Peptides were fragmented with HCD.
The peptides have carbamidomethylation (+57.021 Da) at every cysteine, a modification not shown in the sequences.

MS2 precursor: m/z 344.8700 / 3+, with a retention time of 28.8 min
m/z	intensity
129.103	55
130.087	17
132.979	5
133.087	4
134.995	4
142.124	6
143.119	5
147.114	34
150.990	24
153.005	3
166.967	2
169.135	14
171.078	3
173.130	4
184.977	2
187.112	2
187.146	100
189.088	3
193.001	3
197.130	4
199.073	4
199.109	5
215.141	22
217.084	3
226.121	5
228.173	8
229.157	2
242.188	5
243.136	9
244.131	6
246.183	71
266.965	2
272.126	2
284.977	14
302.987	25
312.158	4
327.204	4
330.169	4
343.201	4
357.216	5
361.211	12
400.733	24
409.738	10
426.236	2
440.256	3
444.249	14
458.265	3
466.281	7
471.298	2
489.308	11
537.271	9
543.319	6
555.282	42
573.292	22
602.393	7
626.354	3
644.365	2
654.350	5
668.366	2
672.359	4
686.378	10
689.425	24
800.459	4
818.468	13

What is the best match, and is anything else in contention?
* TIESLKDVK: 90%

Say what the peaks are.
147.114,y1+
246.183,y2+
361.211,y3+
489.308,y4+
602.393,y5+
689.425,y6+
818.468,y7+
409.738,y7++
466.281,y8++
215.141,b2+
129.103,y1-H2O+
130.087,y1-NH3+
228.173,y2-H2O+
229.157,y2-NH3+
343.201,y3-H2O+
471.298,y4-H2O+
800.459,y7-H2O+
400.733,y7-H2O++
197.130,b2-H2O+
187.146,a2+
189.088,internal ES-CO
199.073,internal ES-H2O
217.084,internal ES
242.188,internal LK
243.136,internal IE
244.131,internal KD
312.158,internal IES-H2O
330.169,internal IES
357.216,internal LKD
444.249,internal SLKD
458.265,internal ESLK